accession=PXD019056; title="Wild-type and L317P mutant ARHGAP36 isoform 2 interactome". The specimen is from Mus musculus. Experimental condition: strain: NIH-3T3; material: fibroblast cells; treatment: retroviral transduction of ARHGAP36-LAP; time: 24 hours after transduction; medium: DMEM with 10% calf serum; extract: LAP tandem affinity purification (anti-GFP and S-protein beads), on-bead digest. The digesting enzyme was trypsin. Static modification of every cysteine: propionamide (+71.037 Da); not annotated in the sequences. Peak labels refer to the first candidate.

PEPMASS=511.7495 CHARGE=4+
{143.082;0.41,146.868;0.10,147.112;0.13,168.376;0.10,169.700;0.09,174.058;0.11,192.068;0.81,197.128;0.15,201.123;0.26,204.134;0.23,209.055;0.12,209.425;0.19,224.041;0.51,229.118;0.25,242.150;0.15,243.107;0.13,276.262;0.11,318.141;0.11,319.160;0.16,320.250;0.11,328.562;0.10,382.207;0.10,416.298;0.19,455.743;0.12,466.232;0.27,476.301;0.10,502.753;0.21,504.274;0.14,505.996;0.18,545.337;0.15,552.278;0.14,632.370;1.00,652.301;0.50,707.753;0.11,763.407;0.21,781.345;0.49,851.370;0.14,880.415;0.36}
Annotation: y1+ +K at 147.112; y3+ +LR at 416.298; y4+ +E at 545.337; y5+ +S at 632.370; y6+ +M at 763.407; y6++ at 382.207; y7++ +F at 455.743; b2+ +NQ at 243.107
Peptide call: NQEEYKEVNFMSELRK (90%)
Monoisotopic mass: 2042.9731 Da; Mass error: -2.1 ppm; Explained intensity: 23%; Bond coverage: 7 of 15; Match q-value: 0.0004; Protein match: Targeting protein for Xklp2 (Tpx2, A2APB8); Position in protein: 276-291; Residues the ladder does not order: N1-Q2, E3-N9, L14-R15